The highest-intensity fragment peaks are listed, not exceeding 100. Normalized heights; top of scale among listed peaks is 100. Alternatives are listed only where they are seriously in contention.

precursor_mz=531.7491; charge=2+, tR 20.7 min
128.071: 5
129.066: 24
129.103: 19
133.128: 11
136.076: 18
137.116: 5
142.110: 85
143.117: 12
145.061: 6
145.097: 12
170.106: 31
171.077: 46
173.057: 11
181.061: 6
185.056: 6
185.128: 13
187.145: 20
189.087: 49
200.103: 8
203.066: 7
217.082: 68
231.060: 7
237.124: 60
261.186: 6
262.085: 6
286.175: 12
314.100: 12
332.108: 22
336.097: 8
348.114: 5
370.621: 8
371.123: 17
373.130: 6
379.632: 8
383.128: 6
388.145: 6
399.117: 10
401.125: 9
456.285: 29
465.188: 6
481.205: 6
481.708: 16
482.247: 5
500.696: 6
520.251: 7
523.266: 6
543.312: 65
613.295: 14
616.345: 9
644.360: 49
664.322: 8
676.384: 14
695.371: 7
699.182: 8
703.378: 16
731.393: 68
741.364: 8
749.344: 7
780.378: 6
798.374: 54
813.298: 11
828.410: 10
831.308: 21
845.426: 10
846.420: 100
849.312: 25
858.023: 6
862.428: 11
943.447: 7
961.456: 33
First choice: TDDSTSGLTR[Label:13C(6)15N(4)], near certain, 99%
Modifications: a heavy SILAC label on R10 | Monoisotopic mass: 1061.4865 Da | Precursor mass error: -2.6 ppm | Bond coverage: 8 of 9 | Source protein: Claspin (CLSPN, Q9HAW4)
Explained peaks: internal SG = 145.061, internal DS-18 = 185.056, y1 = 185.128, a2 = 189.087, internal DS = 203.066, b2 = 217.082, internal DD = 231.060, y2 = 286.175, b3-18 = 314.100, b3 = 332.108, y4 = 456.285, y5 = 543.312, y6 = 644.360, y7 = 731.393, y8-18 = 828.410, y8 = 846.420, y9 = 961.456

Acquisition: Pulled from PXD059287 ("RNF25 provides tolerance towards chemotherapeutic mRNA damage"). Species: Homo sapiens. Conditions of this sample: strain: HAP1; material: cells; dose: 5 µM; time: 4 hours; extract: diGly (ubiquitin remnant) peptide enrichment. The digesting enzyme was trypsin. Data were collected with HCD fragmentation on Q Exactive Plus.